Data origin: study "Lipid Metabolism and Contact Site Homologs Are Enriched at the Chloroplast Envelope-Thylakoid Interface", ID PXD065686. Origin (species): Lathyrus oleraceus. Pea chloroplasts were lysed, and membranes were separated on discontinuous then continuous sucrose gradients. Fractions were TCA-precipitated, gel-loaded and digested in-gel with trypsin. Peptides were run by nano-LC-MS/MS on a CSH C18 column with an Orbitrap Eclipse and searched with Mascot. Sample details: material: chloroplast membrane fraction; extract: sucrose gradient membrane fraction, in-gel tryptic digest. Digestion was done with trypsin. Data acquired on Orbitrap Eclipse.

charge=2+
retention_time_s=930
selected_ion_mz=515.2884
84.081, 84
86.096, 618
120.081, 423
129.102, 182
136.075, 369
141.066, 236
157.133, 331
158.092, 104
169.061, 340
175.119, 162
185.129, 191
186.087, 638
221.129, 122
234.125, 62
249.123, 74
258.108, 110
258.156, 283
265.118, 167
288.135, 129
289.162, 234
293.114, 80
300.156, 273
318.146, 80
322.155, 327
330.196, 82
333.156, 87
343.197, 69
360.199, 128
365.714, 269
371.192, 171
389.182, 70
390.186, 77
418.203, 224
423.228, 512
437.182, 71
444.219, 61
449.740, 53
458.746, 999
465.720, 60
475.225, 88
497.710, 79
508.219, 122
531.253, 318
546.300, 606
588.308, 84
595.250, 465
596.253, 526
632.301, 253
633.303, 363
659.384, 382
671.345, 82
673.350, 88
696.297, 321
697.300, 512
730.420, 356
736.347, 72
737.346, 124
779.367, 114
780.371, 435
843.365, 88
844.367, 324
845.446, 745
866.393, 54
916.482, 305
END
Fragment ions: 175.119 y1, 289.162 y2, 418.203 y3, 546.300 y4, 659.384 y5, 330.196 y5^2, 730.420 y6, 365.714 y6^2, 845.446 y7, 423.228 y7^2, 916.482 y8, 458.746 y8^2, 185.129 b2, 300.156 b3, 371.192 b4, 158.092 y1-NH3, 449.740 y8-H2O^2, 157.133 a2, 343.197 a4, 258.108 int(ADA), 84.081 imm. K-NH3, 86.096 imm. L/I
Candidate peptides:
1. IADALKENR - very high, 99%
PTMs: none
Formula: C43H76N14O15
Precursor mass error: +0.8 ppm
Matched intensity: 45%
Bond coverage: 8 of 8
Protein: Protein NLRC3 (KIW84_023345, A0A9D4YDX6)
Protein positions: 419-427
Organism: Pisum sativum
Precursor neutral mass: 1028.562 Da
Residues the ladder does not order: none